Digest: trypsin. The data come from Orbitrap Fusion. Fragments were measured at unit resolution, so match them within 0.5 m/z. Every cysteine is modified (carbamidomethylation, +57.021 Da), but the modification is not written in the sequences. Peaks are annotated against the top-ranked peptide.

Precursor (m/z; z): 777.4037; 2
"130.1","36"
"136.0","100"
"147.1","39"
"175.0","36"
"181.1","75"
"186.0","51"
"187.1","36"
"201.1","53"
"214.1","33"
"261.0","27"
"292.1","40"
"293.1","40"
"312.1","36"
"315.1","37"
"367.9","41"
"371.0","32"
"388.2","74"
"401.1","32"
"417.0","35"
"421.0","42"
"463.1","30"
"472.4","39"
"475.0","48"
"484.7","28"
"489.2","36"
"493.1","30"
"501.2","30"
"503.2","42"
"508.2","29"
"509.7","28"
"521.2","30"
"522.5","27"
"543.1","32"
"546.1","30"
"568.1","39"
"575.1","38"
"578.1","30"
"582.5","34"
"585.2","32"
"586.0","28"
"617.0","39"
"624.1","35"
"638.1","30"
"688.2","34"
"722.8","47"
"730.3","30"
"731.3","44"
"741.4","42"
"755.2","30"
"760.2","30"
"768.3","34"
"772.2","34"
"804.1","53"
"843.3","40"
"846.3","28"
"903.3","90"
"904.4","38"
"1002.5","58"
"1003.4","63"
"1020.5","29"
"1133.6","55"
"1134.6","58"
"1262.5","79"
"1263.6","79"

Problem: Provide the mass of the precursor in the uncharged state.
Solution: With 1.00728 as the proton mass, (m/z − 1.00728) × 2 = 1552.793 Da.

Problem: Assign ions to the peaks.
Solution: y8 903.3 | y11 1262.5 | y9 1002.5 | y10 1133.6 | b3 421.0 | b2 292.1 | y8 M+1 904.4 | y1 175.0 | parent-H2O 2+ 768.3 | y6 688.2 | y3 401.1

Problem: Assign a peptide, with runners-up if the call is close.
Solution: YQEMVSQLSSLLR (prob. 99%)

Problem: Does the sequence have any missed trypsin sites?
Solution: No missed cleavages.